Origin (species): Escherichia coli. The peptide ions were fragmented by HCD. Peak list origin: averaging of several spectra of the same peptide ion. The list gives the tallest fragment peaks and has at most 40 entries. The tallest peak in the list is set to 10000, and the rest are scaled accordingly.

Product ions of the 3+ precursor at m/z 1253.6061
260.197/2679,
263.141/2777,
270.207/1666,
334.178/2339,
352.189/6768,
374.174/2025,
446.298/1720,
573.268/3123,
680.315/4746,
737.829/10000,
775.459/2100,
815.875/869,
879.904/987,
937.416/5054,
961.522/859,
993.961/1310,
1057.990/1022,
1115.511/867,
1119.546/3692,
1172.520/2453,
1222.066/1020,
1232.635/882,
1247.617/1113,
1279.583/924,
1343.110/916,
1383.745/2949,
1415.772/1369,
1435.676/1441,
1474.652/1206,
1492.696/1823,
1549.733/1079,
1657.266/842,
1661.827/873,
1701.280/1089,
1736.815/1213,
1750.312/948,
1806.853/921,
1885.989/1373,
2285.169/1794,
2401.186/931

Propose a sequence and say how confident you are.
MFNRPNRNDVDDGVQDIQNDVNQLADSLESVLK
Confidence: firm

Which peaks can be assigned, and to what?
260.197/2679 y2,
263.141/2777 unknown,
270.207/1666 unknown,
334.178/2339 unknown,
352.189/6768 unknown,
374.174/2025 unknown,
446.298/1720 y4,
573.268/3123 b9++,
680.315/4746 b11++,
737.829/10000 b12++,
775.459/2100 y7,
815.875/869 b14++,
879.904/987 b15++,
937.416/5054 b16++,
961.522/859 y9,
993.961/1310 b17++,
1057.990/1022 b18++,
1115.511/867 unknown,
1119.546/3692 unknown,
1172.520/2453 b20++,
1222.066/1020 b21++,
1232.635/882 unknown,
1247.617/1113 unknown,
1279.583/924 unknown,
1343.110/916 b23++,
1383.745/2949 unknown,
1415.772/1369 y13,
1435.676/1441 unknown,
1474.652/1206 b12,
1492.696/1823 b26++,
1549.733/1079 unknown,
1657.266/842 b29++,
1661.827/873 unknown,
1701.280/1089 unknown,
1736.815/1213 unknown,
1750.312/948 b31++,
1806.853/921 b32++,
1885.989/1373 y17,
2285.169/1794 y21,
2401.186/931 unknown